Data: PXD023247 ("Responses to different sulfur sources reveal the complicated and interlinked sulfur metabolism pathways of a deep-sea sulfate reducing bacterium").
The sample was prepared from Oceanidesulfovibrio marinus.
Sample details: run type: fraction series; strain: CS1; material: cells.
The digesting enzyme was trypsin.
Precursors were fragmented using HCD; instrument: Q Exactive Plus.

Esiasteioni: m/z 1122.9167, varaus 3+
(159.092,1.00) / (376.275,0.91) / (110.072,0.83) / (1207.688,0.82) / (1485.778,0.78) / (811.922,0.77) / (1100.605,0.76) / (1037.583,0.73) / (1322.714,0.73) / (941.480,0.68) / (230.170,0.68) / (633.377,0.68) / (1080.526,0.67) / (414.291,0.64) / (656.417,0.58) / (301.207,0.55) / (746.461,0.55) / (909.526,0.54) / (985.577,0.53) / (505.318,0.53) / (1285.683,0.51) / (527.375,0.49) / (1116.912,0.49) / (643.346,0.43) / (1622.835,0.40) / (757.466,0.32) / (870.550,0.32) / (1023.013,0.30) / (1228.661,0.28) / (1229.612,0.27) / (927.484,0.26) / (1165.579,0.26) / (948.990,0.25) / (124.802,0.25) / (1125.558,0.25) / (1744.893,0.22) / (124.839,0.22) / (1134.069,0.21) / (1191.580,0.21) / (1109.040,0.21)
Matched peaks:
- H immonium, 110.072
- W immonium, 159.092
- intact tag, 230.170
- b1, 301.207
- y1, 376.275
- b2, 414.291
- y2, 505.318
- b3, 527.375
- y3, 633.377
- b4, 656.417
- y4, 746.461
- b5, 757.466
- y11++, 811.922
- b6, 870.550
- y5, 909.526
- b15++, 941.480
- b7, 985.577
- b16++, 1023.013
- y6, 1037.583
- b17++, 1080.526
- b8, 1100.605
- b18++, 1109.040
- p-H2O+++, 1116.912
- y17-NH3++, 1125.558
- y17++, 1134.069
- b19++, 1165.579
- y18++, 1191.580
- y8, 1207.688
- b9, 1228.661
- b20++, 1229.612
- b10, 1285.683
- y9, 1322.714
- y10, 1485.778
- y11, 1622.835
- b14, 1744.893
Match: [TMT6plex]-ALLETIDDQGWTTAHYDGIQYLQEK[TMT6plex]
P(correct): 0.99
Chemical formula: C146[13C]8H234N34[15N]2O48 | Matched intensity: 93% | Backbone bonds with an ion: 21 of 24 | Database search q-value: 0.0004 | Cleavage: one end was not made by the enzyme | Residues whose order the peaks leave open: W11-A14